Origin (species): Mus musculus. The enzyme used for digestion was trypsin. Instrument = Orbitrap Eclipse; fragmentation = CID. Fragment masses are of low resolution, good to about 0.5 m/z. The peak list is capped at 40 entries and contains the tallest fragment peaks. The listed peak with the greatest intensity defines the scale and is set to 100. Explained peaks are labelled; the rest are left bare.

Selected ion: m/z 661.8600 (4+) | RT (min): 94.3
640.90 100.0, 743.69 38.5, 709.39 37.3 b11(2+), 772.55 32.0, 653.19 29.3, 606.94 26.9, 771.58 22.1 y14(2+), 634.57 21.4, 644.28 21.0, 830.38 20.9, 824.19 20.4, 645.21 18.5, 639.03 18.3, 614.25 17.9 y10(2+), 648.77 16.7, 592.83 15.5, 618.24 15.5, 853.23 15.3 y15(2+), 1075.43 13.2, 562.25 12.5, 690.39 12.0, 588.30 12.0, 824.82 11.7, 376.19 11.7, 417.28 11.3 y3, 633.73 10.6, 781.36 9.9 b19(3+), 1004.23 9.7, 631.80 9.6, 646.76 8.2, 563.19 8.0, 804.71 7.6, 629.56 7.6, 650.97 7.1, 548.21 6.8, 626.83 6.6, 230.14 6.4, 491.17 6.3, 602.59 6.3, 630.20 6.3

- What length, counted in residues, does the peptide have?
  Residues: 21.

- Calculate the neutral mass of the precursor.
  M = (m/z − 1.00728) × 4 = 2643.411 Da.

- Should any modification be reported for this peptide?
  Yes. To report: a TMT 6/10/11-plex tag on the N-terminus and carbamidomethylation on C4.

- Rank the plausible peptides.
  (+229.16)-VRPC(+57.02)VVYGGAEIGQQIRDLER, confident

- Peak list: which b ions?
  b11 and b19.